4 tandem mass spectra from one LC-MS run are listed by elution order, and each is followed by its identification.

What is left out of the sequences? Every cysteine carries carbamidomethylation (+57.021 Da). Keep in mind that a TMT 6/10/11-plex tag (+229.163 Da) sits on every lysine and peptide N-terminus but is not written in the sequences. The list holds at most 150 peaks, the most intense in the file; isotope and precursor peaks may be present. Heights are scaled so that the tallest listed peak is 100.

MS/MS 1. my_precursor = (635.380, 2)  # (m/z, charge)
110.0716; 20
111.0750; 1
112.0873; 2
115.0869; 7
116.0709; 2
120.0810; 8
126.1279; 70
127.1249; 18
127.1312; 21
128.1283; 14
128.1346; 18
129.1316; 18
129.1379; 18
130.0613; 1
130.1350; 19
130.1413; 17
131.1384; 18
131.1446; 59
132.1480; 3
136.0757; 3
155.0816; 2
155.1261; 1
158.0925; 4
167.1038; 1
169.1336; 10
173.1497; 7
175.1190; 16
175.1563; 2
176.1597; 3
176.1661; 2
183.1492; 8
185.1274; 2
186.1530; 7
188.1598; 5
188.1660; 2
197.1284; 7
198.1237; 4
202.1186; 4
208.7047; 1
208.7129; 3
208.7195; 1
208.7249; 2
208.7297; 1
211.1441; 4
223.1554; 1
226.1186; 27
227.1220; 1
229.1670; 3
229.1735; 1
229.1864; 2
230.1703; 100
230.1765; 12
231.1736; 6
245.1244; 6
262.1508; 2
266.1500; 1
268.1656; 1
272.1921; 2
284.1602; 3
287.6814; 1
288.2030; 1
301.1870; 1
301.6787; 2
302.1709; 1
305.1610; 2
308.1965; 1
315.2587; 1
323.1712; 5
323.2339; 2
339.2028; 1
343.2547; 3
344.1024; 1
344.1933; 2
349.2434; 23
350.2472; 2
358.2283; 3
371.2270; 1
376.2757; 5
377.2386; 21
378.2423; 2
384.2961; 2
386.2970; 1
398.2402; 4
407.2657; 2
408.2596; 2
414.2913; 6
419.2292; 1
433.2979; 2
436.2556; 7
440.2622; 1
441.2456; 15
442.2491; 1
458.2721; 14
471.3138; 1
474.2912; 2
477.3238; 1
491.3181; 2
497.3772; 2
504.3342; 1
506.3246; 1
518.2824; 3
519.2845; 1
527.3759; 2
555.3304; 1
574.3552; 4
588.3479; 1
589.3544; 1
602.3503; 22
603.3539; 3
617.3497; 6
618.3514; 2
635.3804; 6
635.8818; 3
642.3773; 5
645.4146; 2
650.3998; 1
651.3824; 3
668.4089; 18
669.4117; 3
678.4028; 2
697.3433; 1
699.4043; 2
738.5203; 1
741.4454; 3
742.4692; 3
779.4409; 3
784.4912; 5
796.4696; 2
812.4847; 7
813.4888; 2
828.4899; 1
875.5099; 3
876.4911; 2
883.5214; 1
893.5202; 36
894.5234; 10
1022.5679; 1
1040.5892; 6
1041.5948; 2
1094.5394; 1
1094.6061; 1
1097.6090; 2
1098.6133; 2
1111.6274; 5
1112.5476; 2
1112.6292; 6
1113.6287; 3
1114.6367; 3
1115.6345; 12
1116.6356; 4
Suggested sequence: FPQPIPVSR
Conf.: confident
Runners-up: none
Modified residues: only the fixed ones
Source protein: Mediator of RNA polymerase II transcription subunit 1 (MED1, Q15648)
Ion assignments: [(112.0873, "immonium R-NH3"), (120.0810, "immonium F"), (126.1279, "reporter"), (127.1249, "reporter"), (127.1312, "reporter"), (128.1283, "reporter"), (128.1346, "reporter"), (129.1316, "reporter"), (129.1379, "reporter"), (130.1350, "reporter"), (130.1413, "reporter"), (131.1384, "reporter"), (131.1446, "reporter"), (132.1480, "reporter iso1"), (158.0925, "y1-NH3"), (175.1190, "y1"), (230.1703, "whole tag"), (231.1736, "whole tag iso1"), (245.1244, "y2-NH3"), (262.1508, "y2"), (266.1500, "int. PVS-H2O"), (284.1602, "int. PVS"), (308.1965, "int. PIP"), (323.1712, "int. PQP"), (339.2028, "int. QPI"), (344.1933, "y3-NH3"), (349.2434, "a1"), (350.2472, "a1 iso1"), (377.2386, "b1"), (378.2423, "b1 iso1"), (407.2657, "int. PIPV"), (436.2556, "int. PQPI"), (440.2622, "y4-H2O"), (441.2456, "y4-NH3"), (442.2491, "y4-NH3 iso1"), (458.2721, "y4"), (474.2912, "b2"), (574.3552, "a3"), (602.3503, "b3"), (603.3539, "b3 iso1"), (635.3804, "parent++"), (635.8818, "parent++ iso1"), (650.3998, "y6-H2O"), (651.3824, "y6-NH3"), (668.4089, "y6"), (669.4117, "y6 iso1"), (699.4043, "b4"), (779.4409, "y7-NH3"), (784.4912, "a5"), (796.4696, "y7"), (812.4847, "b5"), (813.4888, "b5 iso1"), (875.5099, "y8-H2O"), (876.4911, "y8-NH3"), (893.5202, "y8"), (894.5234, "y8 iso1")]

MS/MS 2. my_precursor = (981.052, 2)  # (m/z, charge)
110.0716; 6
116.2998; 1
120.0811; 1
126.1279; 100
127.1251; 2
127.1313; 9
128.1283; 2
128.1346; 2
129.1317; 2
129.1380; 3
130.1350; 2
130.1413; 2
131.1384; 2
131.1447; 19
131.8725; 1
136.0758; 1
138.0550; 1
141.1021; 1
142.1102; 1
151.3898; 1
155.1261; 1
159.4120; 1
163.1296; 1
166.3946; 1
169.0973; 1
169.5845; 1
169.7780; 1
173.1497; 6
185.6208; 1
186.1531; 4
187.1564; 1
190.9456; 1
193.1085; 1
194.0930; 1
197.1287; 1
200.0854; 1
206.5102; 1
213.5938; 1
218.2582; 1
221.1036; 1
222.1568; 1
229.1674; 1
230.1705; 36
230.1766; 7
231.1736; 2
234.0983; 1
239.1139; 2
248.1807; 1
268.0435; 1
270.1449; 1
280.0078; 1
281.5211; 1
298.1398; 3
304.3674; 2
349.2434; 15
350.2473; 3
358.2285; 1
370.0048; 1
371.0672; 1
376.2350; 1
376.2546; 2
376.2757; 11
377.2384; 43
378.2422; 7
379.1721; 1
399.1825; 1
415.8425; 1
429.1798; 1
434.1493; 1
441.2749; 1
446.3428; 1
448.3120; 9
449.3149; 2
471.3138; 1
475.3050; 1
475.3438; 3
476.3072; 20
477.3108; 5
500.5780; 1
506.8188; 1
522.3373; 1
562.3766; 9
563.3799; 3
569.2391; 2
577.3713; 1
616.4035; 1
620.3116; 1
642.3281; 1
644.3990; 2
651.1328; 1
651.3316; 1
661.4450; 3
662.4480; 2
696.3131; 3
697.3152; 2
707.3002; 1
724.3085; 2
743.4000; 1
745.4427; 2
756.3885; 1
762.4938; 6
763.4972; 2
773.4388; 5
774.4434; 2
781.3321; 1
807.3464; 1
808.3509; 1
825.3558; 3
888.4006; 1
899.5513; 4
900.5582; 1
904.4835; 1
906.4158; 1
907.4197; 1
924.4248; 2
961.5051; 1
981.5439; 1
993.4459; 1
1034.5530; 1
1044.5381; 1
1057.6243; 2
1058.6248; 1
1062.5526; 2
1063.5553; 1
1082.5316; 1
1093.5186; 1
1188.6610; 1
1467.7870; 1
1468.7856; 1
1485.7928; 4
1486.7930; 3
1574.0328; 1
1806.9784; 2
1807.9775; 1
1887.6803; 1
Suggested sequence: FVPAEMGTHTVSVK
Conf.: confident
Runners-up: none
Modified residues: only the fixed ones
Source protein: Filamin-A (FLNA, P21333)
Ion assignments: [(110.0716, "immonium H"), (120.0811, "immonium F"), (126.1279, "reporter"), (127.1251, "reporter"), (127.1313, "reporter"), (128.1283, "reporter"), (128.1346, "reporter"), (129.1317, "reporter"), (129.1380, "reporter"), (130.1350, "reporter"), (130.1413, "reporter"), (131.1384, "reporter"), (131.1447, "reporter"), (141.1021, "int. PA-CO"), (169.0973, "int. PA"), (197.1287, "int. VP"), (221.1036, "int. TH-H2O"), (230.1705, "whole tag"), (231.1736, "whole tag iso1"), (239.1139, "int. TH"), (298.1398, "int. PAE"), (349.2434, "a1"), (350.2473, "a1 iso1"), (376.2757, "y1"), (377.2384, "b1"), (378.2422, "b1 iso1"), (429.1798, "int. PAEM"), (448.3120, "a2"), (449.3149, "a2 iso1"), (475.3438, "y2"), (476.3072, "b2"), (477.3108, "b2 iso1"), (562.3766, "y3"), (563.3799, "y3 iso1"), (616.4035, "a4"), (644.3990, "b4"), (661.4450, "y4"), (662.4480, "y4 iso1"), (743.4000, "y12++"), (745.4427, "a5"), (762.4938, "y5"), (763.4972, "y5 iso1"), (773.4388, "b5"), (774.4434, "b5 iso1"), (899.5513, "y6"), (900.5582, "y6 iso1"), (904.4835, "b6"), (961.5051, "b7"), (1034.5530, "a8"), (1044.5381, "b8-H2O"), (1057.6243, "y8"), (1058.6248, "y8 iso1"), (1062.5526, "b8"), (1063.5553, "b8 iso1"), (1188.6610, "y9"), (1467.7870, "y12-H2O"), (1468.7856, "y12-H2O iso1"), (1485.7928, "y12"), (1486.7930, "y12 iso1")]

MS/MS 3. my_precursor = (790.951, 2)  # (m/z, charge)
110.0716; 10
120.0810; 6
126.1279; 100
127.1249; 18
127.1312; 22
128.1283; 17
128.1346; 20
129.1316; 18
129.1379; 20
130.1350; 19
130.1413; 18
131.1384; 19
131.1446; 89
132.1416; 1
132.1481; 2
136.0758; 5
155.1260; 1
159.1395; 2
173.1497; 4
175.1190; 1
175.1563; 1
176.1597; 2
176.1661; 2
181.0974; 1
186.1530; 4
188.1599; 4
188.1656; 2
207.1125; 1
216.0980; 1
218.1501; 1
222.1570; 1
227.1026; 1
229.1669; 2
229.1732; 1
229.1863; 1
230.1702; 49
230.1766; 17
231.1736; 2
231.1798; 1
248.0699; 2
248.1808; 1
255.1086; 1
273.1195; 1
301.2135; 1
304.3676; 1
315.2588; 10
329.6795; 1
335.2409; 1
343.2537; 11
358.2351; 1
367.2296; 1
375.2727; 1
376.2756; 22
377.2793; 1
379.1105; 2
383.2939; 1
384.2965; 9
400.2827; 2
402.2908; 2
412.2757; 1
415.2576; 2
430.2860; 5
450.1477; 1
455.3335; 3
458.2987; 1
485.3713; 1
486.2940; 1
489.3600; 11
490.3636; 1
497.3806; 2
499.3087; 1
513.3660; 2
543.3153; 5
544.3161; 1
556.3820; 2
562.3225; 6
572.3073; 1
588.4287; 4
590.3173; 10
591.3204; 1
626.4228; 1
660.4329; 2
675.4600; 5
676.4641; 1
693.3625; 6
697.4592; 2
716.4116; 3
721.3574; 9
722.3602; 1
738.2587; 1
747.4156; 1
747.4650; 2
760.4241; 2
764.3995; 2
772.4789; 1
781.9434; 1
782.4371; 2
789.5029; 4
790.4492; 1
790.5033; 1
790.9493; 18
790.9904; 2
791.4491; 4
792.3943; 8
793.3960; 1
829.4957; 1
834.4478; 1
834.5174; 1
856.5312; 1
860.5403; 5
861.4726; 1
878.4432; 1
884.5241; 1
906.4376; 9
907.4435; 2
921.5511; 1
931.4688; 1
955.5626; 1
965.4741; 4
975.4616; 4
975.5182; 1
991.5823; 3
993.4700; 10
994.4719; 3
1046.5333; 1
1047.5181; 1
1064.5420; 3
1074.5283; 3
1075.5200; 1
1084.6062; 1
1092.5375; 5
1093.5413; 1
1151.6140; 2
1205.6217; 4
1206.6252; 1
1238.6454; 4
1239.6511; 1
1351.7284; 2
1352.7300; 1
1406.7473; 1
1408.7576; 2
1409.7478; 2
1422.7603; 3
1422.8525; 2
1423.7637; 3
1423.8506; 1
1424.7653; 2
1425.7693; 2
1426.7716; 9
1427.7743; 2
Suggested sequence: LSCMANSVIK
Conf.: confident
Runners-up: none
Modified residues: only the fixed ones
Source protein: Telomere-associated protein RIF1 (RIF1, Q5UIP0)
Ion assignments: [(126.1279, "reporter"), (127.1249, "reporter"), (127.1312, "reporter"), (128.1283, "reporter"), (128.1346, "reporter"), (129.1316, "reporter"), (129.1379, "reporter"), (130.1350, "reporter"), (130.1413, "reporter"), (131.1384, "reporter"), (131.1446, "reporter"), (132.1416, "reporter iso1"), (132.1481, "reporter iso1"), (230.1702, "whole tag"), (231.1736, "whole tag iso1"), (248.0699, "int. SC"), (255.1086, "int. ANS-H2O"), (273.1195, "int. ANS"), (315.2588, "a1"), (343.2537, "b1"), (376.2756, "y1"), (377.2793, "y1 iso1"), (379.1105, "int. SCM"), (402.2908, "a2"), (412.2757, "b2-H2O"), (430.2860, "b2"), (450.1477, "int. SCMA"), (489.3600, "y2"), (490.3636, "y2 iso1"), (562.3225, "a3"), (572.3073, "b3-H2O"), (588.4287, "y3"), (590.3173, "b3"), (591.3204, "b3 iso1"), (675.4600, "y4"), (676.4641, "y4 iso1"), (693.3625, "a4"), (721.3574, "b4"), (722.3602, "b4 iso1"), (772.4789, "y5-NH3"), (781.9434, "parent-H2O++"), (782.4371, "parent-NH3++"), (790.9493, "parent++"), (791.4491, "parent++ iso1"), (860.5403, "y6"), (878.4432, "a6"), (906.4376, "b6"), (907.4435, "b6 iso1"), (965.4741, "a7"), (975.4616, "b7-H2O"), (991.5823, "y7"), (993.4700, "b7"), (994.4719, "b7 iso1"), (1064.5420, "a8"), (1074.5283, "b8-H2O"), (1092.5375, "b8"), (1093.5413, "b8 iso1"), (1151.6140, "y8"), (1205.6217, "b9"), (1206.6252, "b9 iso1"), (1238.6454, "y9"), (1239.6511, "y9 iso1")]

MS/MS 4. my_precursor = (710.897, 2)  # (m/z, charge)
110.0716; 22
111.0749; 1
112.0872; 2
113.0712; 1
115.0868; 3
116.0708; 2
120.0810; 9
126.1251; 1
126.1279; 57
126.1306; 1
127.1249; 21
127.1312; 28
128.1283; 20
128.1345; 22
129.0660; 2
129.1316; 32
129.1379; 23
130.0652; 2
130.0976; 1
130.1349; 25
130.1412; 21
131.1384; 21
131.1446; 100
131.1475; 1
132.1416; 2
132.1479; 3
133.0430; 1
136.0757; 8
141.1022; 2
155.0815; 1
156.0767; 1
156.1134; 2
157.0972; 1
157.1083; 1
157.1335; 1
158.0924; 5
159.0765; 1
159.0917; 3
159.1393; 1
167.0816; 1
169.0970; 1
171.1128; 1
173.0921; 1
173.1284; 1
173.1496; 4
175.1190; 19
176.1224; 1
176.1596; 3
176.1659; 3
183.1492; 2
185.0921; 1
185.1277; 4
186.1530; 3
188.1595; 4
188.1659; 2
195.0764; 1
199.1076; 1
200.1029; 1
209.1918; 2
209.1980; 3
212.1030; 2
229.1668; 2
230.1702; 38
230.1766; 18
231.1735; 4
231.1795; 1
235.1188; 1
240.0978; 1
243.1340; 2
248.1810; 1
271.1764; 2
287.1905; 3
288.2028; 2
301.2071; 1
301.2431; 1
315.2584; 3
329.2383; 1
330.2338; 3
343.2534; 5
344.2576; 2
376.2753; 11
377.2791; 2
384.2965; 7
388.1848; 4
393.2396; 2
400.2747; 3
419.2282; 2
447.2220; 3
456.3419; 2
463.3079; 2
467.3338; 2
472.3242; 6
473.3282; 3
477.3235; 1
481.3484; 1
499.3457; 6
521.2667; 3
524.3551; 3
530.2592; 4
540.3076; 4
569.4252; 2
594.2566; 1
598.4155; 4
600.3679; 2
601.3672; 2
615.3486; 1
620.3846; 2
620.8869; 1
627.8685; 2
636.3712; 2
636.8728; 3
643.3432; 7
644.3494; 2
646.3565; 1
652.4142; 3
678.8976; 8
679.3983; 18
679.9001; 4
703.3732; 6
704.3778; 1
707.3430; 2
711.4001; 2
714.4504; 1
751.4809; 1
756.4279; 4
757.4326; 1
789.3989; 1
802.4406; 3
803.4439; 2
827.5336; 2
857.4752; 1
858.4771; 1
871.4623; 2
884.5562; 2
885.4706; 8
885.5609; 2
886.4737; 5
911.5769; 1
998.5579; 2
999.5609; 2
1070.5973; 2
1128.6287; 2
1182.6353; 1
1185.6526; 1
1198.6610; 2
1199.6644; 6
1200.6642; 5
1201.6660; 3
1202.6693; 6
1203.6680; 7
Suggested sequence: GCM[+15.9949]LIELALR
Conf.: fairly confident
Runners-up: none
Modified residues: oxidation on M3
Source protein: Golgi phosphoprotein 3 (GOLPH3, Q9H4A6)
Ion assignments: [(112.0872, "immonium R-NH3"), (126.1251, "reporter"), (126.1279, "reporter"), (126.1306, "reporter"), (127.1249, "reporter"), (127.1312, "reporter"), (128.1283, "reporter"), (128.1345, "reporter"), (129.1316, "reporter"), (129.1379, "reporter"), (130.1349, "reporter"), (130.1412, "reporter"), (131.1384, "reporter"), (131.1446, "reporter"), (131.1475, "reporter"), (132.1416, "reporter iso1"), (132.1479, "reporter iso1"), (133.0430, "immonium C(cam)"), (157.1083, "y1-H2O"), (158.0924, "y1-NH3"), (175.1190, "y1"), (176.1224, "y1 iso1"), (230.1702, "whole tag"), (231.1735, "whole tag iso1"), (271.1764, "y2-NH3"), (287.1905, "b1"), (288.2028, "y2"), (419.2282, "a2"), (447.2220, "b2"), (472.3242, "y4"), (473.3282, "y4 iso1"), (530.2592, "b3-CH4SO"), (594.2566, "b3"), (601.3672, "y5"), (643.3432, "b4-CH4SO"), (644.3494, "b4-CH4SO iso1"), (678.8976, "parent-CH4SO++"), (707.3430, "b4"), (714.4504, "y6"), (756.4279, "b5-CH4SO"), (757.4326, "b5-CH4SO iso1"), (827.5336, "y7"), (885.4706, "b6-CH4SO"), (886.4737, "b6-CH4SO iso1"), (998.5579, "b7-CH4SO"), (999.5609, "b7-CH4SO iso1"), (1070.5973, "y9-CH4SO")]

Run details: Source organism: Homo sapiens. Recorded for this sample: run type: fraction series; material: cells; fraction: 7. Cleavage enzyme: trypsin. Acquisition details: instrument Q Exactive HF, fragmentation HCD.